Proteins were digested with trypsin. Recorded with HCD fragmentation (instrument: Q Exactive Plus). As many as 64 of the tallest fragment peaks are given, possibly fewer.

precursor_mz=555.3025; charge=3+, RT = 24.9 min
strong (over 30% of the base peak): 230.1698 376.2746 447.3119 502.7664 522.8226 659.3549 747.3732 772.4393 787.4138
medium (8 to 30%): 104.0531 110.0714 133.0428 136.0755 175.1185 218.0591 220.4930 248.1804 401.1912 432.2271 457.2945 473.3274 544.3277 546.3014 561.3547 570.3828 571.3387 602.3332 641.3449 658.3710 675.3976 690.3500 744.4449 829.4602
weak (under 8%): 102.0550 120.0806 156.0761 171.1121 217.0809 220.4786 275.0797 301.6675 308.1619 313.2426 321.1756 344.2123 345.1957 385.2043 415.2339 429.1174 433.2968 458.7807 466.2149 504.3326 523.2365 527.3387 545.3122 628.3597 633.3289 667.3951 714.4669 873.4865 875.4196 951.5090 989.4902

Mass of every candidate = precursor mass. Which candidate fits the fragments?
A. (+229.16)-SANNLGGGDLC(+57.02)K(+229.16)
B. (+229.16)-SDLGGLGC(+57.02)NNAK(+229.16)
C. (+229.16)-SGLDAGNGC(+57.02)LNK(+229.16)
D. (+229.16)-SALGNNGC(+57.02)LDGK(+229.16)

B
A count of matched b and y ions gives 1 for A, 11 for B, 2 for C and 2 for D.

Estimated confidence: secure, 99%
Assigned peaks: 376.27 -> y(1); 447.31 -> y(2); 561.35 -> y(3); 675.40 -> y(4); 432.23 -> b(2); 545.31 -> b(3); 602.33 -> b(4); 659.35 -> b(5); 772.44 -> b(6); 829.46 -> b(7); 989.49 -> b(8); 544.33 -> y(3)-17; 658.37 -> y(4)-17; 875.42 -> y(6)-17; 641.34 -> b(5)-18; 744.44 -> a(6); 171.11 -> internal LG; 218.06 -> internal GC(+57.02); 275.08 -> internal C(+57.02)N; 133.04 -> C(cam) immonium; 230.17 -> tag ion